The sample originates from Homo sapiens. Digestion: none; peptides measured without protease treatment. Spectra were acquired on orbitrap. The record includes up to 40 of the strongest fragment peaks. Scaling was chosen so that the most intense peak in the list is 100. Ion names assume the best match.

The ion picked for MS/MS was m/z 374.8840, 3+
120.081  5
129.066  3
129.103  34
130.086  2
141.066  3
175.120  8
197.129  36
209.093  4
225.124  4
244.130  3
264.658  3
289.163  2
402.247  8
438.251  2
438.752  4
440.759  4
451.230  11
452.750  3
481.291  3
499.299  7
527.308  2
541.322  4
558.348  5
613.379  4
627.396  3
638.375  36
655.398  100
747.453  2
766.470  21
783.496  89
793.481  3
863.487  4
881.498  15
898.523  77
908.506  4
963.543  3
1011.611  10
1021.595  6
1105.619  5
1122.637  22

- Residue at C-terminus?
  Glutamine [Q].

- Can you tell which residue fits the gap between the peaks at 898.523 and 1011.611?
  Spacing 113.088 -> leucine or isoleucine (L/I), residue mass 113.084.

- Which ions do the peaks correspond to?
  y1-H2O = 129.066, a2 = 197.129, b2 = 225.124, y3 = 402.247, y7-H2O++ = 440.759, y4-H2O = 481.291, y4 = 499.299, y5 = 627.396, y6-NH3 = 766.470, y6 = 783.496, y7-NH3 = 881.498, y7 = 898.523, y8 = 1011.611, precursor = 1122.637

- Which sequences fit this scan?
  {"[Gln->pyro-Glu]-QIDRKPRVQ": "very strong, 99%"}

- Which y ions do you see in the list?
  y3, y4, y5, y6, y7 and y8.